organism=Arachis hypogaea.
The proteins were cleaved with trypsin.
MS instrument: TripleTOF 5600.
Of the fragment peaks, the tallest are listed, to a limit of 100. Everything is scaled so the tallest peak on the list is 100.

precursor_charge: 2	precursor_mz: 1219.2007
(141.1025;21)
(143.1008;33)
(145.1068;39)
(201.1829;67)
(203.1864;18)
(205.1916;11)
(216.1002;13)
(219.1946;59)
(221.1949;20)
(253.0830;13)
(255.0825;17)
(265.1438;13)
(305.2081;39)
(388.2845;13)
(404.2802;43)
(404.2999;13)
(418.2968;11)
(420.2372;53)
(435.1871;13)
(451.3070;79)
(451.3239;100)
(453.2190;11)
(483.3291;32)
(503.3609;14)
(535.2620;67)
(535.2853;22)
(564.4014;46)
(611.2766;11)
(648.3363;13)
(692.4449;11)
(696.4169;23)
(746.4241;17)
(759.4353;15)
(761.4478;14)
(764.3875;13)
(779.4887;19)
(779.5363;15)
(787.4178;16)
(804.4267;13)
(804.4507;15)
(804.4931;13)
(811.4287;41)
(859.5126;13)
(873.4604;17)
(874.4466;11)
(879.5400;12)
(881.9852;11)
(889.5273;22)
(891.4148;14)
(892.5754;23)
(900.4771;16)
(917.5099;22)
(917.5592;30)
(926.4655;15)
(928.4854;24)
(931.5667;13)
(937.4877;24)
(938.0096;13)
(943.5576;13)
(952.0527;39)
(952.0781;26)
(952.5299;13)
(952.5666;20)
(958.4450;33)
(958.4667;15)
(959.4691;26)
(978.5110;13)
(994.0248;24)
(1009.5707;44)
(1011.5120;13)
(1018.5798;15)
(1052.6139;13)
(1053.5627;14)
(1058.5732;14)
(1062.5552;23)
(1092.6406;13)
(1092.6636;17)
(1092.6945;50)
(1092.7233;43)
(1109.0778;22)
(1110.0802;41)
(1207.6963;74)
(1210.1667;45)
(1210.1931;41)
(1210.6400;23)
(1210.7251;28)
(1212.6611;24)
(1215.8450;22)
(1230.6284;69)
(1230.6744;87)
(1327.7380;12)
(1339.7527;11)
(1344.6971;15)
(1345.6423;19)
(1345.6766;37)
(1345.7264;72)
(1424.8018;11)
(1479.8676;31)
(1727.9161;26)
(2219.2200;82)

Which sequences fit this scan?
[iTRAQ8plex]-DDLRLPTDDSLLSQIK[iTRAQ8plex] (0.99)

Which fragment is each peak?
- 420.2372: b(1)
- 451.3239: y(1)
- 535.2620: b(2)
- 564.4014: y(2)
- 648.3363: b(3)
- 692.4449: y(3)
- 764.3875: b(11)-H2O(2+)
- 779.4887: y(4)
- 787.4178: b(4)-NH3
- 804.4507: b(4)
- 873.4604: b(13)(2+)
- 892.5754: y(5)
- 928.4854: b(14)-H2O(2+)
- 937.4877: b(14)(2+)
- 943.5576: y(14)-NH3(2+)
- 952.0527: y(14)(2+)
- 994.0248: b(15)(2+)
- 1009.5707: y(15)(2+)
- 1092.6945: y(7)
- 1207.6963: y(8)
- 1210.1931: parent-H2O(2+)
- 1212.6611: b(8)-H2O
- 1230.6744: b(8)
- 1345.6766: b(9)
- 1727.9161: b(13)-H2O

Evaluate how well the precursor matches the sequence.
The m/z should be 1219.1915 in theory, so the error is +7.5 ppm.

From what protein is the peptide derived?
Eukaryotic translation initiation factor 5A (Ahy_B01g056772, A0A445AZP6), residues 113 to 128.

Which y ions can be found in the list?
y1, y2, y3, y4, y5, y7, y8, y14 and y15.